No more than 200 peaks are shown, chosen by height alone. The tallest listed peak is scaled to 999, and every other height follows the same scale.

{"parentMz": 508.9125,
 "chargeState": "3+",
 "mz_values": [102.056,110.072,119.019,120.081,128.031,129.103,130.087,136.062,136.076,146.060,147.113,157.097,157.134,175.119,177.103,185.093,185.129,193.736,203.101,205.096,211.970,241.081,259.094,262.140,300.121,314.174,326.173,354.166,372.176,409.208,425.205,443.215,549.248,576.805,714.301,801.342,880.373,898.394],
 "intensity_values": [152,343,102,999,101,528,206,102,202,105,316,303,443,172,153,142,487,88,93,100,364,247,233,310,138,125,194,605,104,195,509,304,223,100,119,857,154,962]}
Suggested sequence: EEIALAPSDW[Trp->Kynurenin]FDK
Conf.: good, 85%
Precursor error: +0.8 ppm; Matched intensity: 74%; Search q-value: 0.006; Protein: Sucrose-6-phosphate hydrolase (sacA, P07819); Location: 86-98; Taxon: Bacillus subtilis; Precursor neutral mass: 1523.716 Da; Order not fixed by the main ion series: L5-A6, S8-W10
Annotated peaks: y1 = 147.113; y2 = 262.140; y3 = 409.208; y6 = 801.342; y7 = 898.394; b2 = 259.094; b3 = 372.176; b4 = 443.215; y1-H2O = 129.103; y1-NH3 = 130.087; b2-H2O = 241.081; b3-H2O = 354.166; b4-H2O = 425.205; a1 = 102.056; internal PS-CO = 157.097; internal IA-CO = 157.134; internal PS = 185.093; internal IA = 185.129; internal PSD = 300.121; imm F = 120.081

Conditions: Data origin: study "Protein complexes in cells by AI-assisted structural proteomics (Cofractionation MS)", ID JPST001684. The sample was obtained from Bacillus subtilis subsp. subtilis str. 168. The sample: strain: 168. The digesting enzyme was trypsin. Data acquired on Q Exactive.